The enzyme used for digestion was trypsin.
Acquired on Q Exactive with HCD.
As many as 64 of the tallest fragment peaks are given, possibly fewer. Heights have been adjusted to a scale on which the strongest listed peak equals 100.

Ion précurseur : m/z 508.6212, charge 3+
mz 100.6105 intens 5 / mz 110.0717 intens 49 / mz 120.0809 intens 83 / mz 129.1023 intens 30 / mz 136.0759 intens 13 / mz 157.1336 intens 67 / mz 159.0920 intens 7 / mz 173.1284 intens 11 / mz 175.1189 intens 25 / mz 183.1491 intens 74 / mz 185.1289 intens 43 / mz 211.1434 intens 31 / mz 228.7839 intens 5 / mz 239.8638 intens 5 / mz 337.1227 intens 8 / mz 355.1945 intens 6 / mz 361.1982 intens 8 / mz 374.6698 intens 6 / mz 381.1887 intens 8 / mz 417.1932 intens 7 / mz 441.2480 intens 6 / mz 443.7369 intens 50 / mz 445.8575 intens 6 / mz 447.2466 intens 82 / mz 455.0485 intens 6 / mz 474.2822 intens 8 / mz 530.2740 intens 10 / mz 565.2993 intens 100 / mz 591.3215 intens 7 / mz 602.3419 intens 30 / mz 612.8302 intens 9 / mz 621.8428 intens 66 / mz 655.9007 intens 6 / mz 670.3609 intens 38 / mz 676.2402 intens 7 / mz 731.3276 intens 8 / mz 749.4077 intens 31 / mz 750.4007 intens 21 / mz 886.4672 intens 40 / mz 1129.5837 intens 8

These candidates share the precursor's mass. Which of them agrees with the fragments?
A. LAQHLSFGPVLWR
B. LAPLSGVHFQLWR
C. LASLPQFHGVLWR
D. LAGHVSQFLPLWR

B fits best. Per candidate, the matched b and y ions number 5 for A, 12 for B, 5 for C and 6 for D.

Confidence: 99%
Ions assigned: [(565.2993, "y(9) 2+"), (120.0809, "imm(F)"), (447.2466, "y(11) 3+"), (183.1491, "int(PL-CO)"), (157.1336, "a(2)"), (621.8428, "y(10) 2+"), (443.7369, "y(6) 2+"), (110.0717, "imm(H)"), (185.1289, "b(2)"), (886.4672, "y(6)"), (670.3609, "y(11) 2+"), (749.4077, "y(5)"), (211.1434, "int(PL)"), (602.3419, "y(4)"), (175.1189, "y(1)"), (612.8302, "y(10)-H2O 2+"), (381.1887, "int(SGVH)"), (474.2822, "y(3)"), (361.1982, "y(2)"), (1129.5837, "y(9)"), (591.3215, "int(PLSGVH)"), (159.0920, "imm(W)"), (355.1945, "int(PLSG)")]